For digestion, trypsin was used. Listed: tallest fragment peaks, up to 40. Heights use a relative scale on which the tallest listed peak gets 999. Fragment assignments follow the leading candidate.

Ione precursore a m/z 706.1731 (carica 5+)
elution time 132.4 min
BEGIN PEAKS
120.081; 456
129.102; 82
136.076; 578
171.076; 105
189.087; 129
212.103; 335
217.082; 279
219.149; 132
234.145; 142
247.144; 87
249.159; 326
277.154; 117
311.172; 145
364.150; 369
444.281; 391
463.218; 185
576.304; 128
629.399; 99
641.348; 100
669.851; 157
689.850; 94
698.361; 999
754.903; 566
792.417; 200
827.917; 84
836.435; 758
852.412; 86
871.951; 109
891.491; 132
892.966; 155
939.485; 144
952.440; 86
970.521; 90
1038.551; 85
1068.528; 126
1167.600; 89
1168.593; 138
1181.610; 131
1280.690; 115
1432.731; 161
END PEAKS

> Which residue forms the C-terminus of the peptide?
Lysine, written K.

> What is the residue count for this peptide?
31 residues.

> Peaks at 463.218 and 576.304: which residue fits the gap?
Difference 113.086, in line with leucine or isoleucine (L/I) (residue mass 113.084).

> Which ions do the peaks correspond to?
[(698.36, "y(13)^2+"), (836.44, "y(15)^2+"), (136.08, "imm Y"), (754.90, "y(14)^2+"), (120.08, "imm F"), (444.28, "y(4)"), (364.15, "b(3)"), (212.10, "internal-PN"), (249.16, "internal-IY-CO"), (217.08, "b(2)"), (463.22, "b(4)"), (1432.73, "b(12)"), (669.85, "y(12)^2+"), (311.17, "internal-PNV"), (234.15, "y(2)"), (1168.59, "y(10)"), (219.15, "internal-FV-CO"), (189.09, "a(2)"), (576.30, "b(5)"), (277.15, "internal-IY"), (1280.69, "y(23)-H2O^2+"), (871.95, "b(15)^2+"), (629.40, "y(6)"), (689.85, "y(13)-NH3^2+"), (247.14, "internal-FV"), (852.41, "b(7)"), (827.92, "y(15)-NH3^2+"), (129.10, "y(1)-H2O")]

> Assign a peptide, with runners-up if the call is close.
TDFVLEFPRPVMPNVIYIGGINC[Carbamidomethyl]HQGKPLSK (prob. 99%)

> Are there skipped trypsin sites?
No, none.